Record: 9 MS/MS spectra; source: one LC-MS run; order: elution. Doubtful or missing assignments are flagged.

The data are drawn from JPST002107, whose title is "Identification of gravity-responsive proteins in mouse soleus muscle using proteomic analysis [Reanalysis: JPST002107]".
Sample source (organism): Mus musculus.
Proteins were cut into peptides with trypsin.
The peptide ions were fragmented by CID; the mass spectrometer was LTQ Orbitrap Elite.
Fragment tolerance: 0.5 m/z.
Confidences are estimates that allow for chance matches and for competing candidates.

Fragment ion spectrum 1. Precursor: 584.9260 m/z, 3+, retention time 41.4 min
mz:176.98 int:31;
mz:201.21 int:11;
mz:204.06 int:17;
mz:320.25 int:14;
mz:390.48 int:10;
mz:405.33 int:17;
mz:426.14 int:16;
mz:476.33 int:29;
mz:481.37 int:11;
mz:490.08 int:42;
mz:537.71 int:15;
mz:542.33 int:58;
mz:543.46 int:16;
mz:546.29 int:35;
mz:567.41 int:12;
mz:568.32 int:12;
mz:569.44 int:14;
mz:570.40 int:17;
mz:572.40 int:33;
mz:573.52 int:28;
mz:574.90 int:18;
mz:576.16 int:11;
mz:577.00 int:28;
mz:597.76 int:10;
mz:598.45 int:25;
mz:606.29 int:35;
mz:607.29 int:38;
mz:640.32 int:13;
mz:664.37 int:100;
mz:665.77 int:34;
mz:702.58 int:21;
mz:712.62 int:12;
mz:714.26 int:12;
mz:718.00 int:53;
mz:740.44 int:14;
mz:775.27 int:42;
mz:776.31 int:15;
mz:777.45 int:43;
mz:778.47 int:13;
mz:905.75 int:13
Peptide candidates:
1. FDC[Carbamidomethyl]H[Carbamidomethyl]YC[Carbamidomethyl]RDPLQGK	20%
2. FDC[Carbamidomethyl]HYC[Carbamidomethyl]RD[Carbamidomethyl]PLQGK	10%
3. other	70%
Peak labels for the first candidate:
| m/z | ion |
|---|---|
| 204.06 | y2 |
| 542.33 | y5 |
| 665.77 | y10²⁺ |
| 606.29 | b8²⁺ |
| 775.27 | b11²⁺ |
| 543.46 | y5 13C |

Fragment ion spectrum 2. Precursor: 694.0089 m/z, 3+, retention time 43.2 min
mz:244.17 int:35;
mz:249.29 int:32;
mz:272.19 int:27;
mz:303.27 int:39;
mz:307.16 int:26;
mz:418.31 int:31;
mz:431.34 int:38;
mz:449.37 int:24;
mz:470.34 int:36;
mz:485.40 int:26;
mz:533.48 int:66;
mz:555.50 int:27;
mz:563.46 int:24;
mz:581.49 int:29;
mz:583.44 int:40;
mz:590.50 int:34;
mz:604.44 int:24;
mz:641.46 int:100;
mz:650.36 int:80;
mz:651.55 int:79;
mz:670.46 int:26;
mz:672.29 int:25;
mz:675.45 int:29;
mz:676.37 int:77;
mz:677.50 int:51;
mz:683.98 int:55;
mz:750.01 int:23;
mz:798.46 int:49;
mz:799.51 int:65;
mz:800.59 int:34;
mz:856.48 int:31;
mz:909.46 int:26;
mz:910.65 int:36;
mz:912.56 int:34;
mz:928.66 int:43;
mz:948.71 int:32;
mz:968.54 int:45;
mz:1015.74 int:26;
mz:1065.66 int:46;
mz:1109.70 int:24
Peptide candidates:
1. [Carbamidomethyl]-KALDSTTVAAHESEIYC[Carbamidomethyl]K	20%
2. K[Carbamidomethyl]ALDSTTVAAHESEIYC[Carbamidomethyl]K	15%
3. other	65%
Peak labels for the first candidate:
| m/z | ion |
|---|---|
| 307.16 | y2 |
| 470.34 | y3 |
| 583.44 | y4 |
| 799.51 | y6 |
| 928.66 | y7 |
| 1065.66 | y8 |
| 533.48 | y8²⁺ |
| 604.44 | y10²⁺ |
| 798.46 | y14²⁺ |
| 912.56 | y16²⁺ |
| 485.40 | b4 |
| 1015.74 | b10 |
| 641.46 | b12²⁺ |
| 800.59 | y6 13C |

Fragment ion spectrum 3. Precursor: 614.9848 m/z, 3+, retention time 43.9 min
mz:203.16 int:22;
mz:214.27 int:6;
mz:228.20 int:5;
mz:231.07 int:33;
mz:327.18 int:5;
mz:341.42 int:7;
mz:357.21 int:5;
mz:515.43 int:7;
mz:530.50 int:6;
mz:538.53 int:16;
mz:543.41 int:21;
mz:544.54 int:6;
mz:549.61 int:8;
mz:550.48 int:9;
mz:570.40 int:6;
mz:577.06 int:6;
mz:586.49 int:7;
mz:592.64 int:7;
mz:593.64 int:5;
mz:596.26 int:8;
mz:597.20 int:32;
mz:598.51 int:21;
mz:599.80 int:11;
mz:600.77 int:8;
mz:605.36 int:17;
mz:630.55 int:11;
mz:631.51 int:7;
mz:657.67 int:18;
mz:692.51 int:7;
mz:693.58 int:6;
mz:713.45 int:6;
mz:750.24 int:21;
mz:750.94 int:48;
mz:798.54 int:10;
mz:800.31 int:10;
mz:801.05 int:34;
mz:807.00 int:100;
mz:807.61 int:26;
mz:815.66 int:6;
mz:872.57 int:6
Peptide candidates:
1. VMLGETNPADSK[Carbamidomethyl]PGTIR	35%
2. other	65%
Peak labels:
| m/z | ion |
|---|---|
| 543.41 | y5 |
| 815.66 | y7 |
| 657.67 | y12²⁺ |
| 750.24 | y14²⁺ |
| 807.00 | y15²⁺ |
| 538.53 | y15³⁺ |
| 872.57 | y16²⁺ |
| 231.07 | b2 |
| 530.50 | b5 |
| 203.16 | a2 |
| 798.54 | y7-NH3 or y15-NH3²⁺ |
| 544.54 | y5 13C |

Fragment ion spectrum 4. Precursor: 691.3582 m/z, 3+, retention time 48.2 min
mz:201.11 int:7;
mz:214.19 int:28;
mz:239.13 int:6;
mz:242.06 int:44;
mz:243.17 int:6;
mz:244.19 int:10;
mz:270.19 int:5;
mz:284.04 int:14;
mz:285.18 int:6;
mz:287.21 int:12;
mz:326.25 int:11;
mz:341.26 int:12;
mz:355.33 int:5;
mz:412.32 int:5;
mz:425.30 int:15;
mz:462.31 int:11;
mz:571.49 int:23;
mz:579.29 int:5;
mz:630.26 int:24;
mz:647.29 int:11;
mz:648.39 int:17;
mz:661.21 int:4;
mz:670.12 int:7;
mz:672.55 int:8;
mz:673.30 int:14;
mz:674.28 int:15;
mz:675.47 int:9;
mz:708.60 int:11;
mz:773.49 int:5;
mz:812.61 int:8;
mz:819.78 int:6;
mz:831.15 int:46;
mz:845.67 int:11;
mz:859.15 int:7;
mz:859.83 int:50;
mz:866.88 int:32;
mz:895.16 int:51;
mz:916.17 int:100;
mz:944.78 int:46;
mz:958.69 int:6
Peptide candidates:
1. [Carbamidomethyl]-AIVAGDQNVEYKGTVWHK	45%
2. AIVAGDQNVEYKGTVWH[Carbamidomethyl]K	20%
3. AIVAGDQNVEYK[Carbamidomethyl]GTVWHK	5%
4. other	30%
Peak labels for the first candidate:
| m/z | ion |
|---|---|
| 284.04 | y2 |
| 670.12 | y5 |
| 831.15 | y14²⁺ |
| 866.88 | y15²⁺ |
| 916.17 | y16²⁺ |
| 242.06 | b2 |
| 341.26 | b3 |
| 412.32 | b4 |
| 673.30 | b12²⁺ |
| 895.16 | b16²⁺ |
| 214.19 | a2 |

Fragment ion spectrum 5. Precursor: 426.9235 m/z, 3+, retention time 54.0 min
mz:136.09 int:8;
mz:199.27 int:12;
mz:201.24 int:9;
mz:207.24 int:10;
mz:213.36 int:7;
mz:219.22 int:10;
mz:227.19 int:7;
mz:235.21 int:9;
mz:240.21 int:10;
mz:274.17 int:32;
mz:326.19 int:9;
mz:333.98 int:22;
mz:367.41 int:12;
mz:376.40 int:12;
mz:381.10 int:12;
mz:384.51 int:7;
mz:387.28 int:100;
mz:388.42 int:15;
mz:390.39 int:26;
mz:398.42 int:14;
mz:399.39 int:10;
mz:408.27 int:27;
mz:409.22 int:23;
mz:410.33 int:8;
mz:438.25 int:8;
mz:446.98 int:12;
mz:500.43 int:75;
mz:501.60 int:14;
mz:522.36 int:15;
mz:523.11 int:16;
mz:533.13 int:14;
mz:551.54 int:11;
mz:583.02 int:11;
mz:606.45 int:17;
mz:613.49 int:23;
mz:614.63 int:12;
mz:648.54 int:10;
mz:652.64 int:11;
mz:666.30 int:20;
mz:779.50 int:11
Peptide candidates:
1. [Carbamidomethyl]-HKDIDILIVR	40%
2. HK[Carbamidomethyl]DIDILIVR	15%
3. H[Carbamidomethyl]KDIDILIVR	10%
4. HKD[Carbamidomethyl]IDILIVR	5%
5. other	30%
Peak labels for the first candidate:
| m/z | ion |
|---|---|
| 274.17 | y2 |
| 387.28 | y3 |
| 500.43 | y4 |
| 613.49 | y5 |
| 438.25 | b3 |
| 666.30 | b5 |
| 333.98 | b5²⁺ |
| 779.50 | b6 |
| 390.39 | b6²⁺ |
| 446.98 | b7²⁺ |
| 388.42 | y3 13C |
| 501.60 | y4 13C |
| 614.63 | y5 13C |

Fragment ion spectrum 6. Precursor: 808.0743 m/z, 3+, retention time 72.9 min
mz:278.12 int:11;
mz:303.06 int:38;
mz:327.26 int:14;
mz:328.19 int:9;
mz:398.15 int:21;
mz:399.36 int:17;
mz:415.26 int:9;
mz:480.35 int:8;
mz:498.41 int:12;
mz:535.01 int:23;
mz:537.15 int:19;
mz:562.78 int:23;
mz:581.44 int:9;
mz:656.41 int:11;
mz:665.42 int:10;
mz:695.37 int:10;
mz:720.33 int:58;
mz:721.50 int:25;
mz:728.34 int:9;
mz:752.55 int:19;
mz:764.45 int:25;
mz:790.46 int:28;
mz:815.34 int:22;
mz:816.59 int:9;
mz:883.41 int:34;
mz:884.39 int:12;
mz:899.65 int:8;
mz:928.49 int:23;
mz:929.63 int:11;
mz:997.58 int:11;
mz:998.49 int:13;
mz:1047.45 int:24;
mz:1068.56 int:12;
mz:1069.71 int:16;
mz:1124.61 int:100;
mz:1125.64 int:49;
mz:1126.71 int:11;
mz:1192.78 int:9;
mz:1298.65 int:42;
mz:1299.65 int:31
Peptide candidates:
1. [Carbamidomethyl]-RLETYYNATEPVISFYDKR	65%
2. other	35%
Peak labels:
| m/z | ion |
|---|---|
| 303.06 | y2 |
| 581.44 | y4 |
| 728.34 | y5 |
| 815.34 | y6 |
| 928.49 | y7 |
| 562.78 | y9²⁺ |
| 656.41 | y16³⁺ |
| 327.26 | b2 |
| 720.33 | b5 |
| 883.41 | b6 |
| 997.58 | b7 |
| 1068.56 | b8 |
| 535.01 | b8²⁺ |
| 1298.65 | b10 |
| 1124.61 | y9 or b18²⁺ |
| 721.50 | b5 13C |
| 884.39 | b6 13C |
| 929.63 | y7 13C |
| 1299.65 | b10 13C |

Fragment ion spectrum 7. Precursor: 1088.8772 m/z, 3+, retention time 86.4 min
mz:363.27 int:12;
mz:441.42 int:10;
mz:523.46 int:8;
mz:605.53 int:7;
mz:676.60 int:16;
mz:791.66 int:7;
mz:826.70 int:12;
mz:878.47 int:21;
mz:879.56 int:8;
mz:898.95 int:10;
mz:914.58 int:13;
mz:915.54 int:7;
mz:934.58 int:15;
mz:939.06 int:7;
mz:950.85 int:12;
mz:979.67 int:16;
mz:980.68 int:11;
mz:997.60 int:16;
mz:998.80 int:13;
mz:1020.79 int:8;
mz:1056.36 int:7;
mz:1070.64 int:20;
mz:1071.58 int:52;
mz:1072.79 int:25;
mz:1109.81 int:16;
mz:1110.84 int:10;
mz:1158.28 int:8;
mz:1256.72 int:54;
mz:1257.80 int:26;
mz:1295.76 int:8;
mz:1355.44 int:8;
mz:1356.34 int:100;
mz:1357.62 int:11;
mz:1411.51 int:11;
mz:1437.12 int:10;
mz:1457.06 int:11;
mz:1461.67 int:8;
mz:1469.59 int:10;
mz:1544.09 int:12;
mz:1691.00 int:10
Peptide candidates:
1. VLIVEPEGIKQEHTFSSLFC[Carbamidomethyl]ASDAEISEK selected as M+1	85%
2. other	15%
Peak labels:
| m/z | ion |
|---|---|
| 363.27 | y3 |
| 605.53 | y5 |
| 676.60 | y6 |
| 791.66 | y7 |
| 878.47 | y8 |
| 1109.81 | y10 |
| 1256.72 | y11 |
| 1457.06 | y13 |
| 1544.09 | y14 |
| 1691.00 | y15 |
| 950.85 | b9 |
| 1020.79 | y18-H2O²⁺ |
| 1411.51 | y25-H2O²⁺ |
| 939.06 | b17-H2O²⁺ |
| 879.56 | y8 13C |
| 1110.84 | y10 13C |
| 1257.80 | y11 13C |

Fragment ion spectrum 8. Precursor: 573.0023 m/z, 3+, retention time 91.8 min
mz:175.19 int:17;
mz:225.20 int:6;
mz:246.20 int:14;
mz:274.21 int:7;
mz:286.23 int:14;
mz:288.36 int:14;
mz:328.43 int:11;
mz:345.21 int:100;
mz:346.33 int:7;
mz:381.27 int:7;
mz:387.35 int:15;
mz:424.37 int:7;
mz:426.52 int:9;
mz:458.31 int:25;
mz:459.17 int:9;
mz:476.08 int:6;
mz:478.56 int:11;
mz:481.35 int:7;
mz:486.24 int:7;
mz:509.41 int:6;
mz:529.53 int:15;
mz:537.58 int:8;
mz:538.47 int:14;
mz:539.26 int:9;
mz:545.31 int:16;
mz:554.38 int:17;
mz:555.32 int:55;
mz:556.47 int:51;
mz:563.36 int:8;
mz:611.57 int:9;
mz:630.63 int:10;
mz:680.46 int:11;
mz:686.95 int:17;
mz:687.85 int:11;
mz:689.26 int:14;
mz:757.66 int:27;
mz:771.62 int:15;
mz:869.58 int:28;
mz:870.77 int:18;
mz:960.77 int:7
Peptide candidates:
1. [Carbamidomethyl]-LHAVPSQGLWLLGLR	60%
2. LH[Carbamidomethyl]AVPSQGLWLLGLR	10%
3. other	30%
Peak labels for the first candidate:
| m/z | ion |
|---|---|
| 175.19 | y1 |
| 288.36 | y2 |
| 345.21 | y3 |
| 458.31 | y4 |
| 757.66 | y6 |
| 478.56 | b4 |
| 424.37 | b8²⁺ |
| 960.77 | b9 |
| 630.63 | b11²⁺ |
| 686.95 | b12²⁺ |
| 328.43 | y3-NH3 |
| 611.57 | y11-H2O²⁺ |
| 459.17 | y4 13C |

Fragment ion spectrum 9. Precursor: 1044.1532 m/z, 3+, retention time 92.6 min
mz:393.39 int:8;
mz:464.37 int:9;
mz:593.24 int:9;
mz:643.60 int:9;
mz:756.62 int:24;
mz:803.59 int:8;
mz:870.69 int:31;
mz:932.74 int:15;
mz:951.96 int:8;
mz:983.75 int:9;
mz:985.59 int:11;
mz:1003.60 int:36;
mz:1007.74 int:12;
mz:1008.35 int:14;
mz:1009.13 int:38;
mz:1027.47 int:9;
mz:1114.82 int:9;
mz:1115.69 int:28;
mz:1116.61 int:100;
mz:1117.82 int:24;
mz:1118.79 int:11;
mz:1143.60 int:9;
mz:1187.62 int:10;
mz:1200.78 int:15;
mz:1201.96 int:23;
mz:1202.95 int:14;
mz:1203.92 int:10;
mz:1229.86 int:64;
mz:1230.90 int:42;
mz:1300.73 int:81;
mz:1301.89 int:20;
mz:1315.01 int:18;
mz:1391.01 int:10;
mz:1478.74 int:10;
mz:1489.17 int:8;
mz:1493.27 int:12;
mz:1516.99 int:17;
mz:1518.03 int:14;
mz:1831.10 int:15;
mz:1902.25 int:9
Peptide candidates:
1. [Carbamidomethyl]-MKEEEVEALLAGQEDSNGC[Carbamidomethyl]INYEAFVK	60%
2. MK[Carbamidomethyl]EEEVEALLAGQEDSNGC[Carbamidomethyl]INYEAFVK	5%
3. other	35%
Peak labels for the first candidate:
| m/z | ion |
|---|---|
| 393.39 | y3 |
| 464.37 | y4 |
| 756.62 | y6 |
| 870.69 | y7 |
| 983.75 | y8 |
| 1143.60 | y9 |
| 1200.78 | y10 |
| 1315.01 | y11 |
| 1516.99 | y13 |
| 1831.10 | y16 |
| 1902.25 | y17 |
| 1008.35 | y18²⁺ |
| 803.59 | b6 |
| 932.74 | b7 |
| 1003.60 | b8 |
| 1116.61 | b9 |
| 1229.86 | b10 |
| 1300.73 | b11 |
| 985.59 | b8-H2O or b18-H2O²⁺ |
| 1230.90 | b10 13C |
| 1301.89 | b11 13C |
| 1518.03 | y13 13C |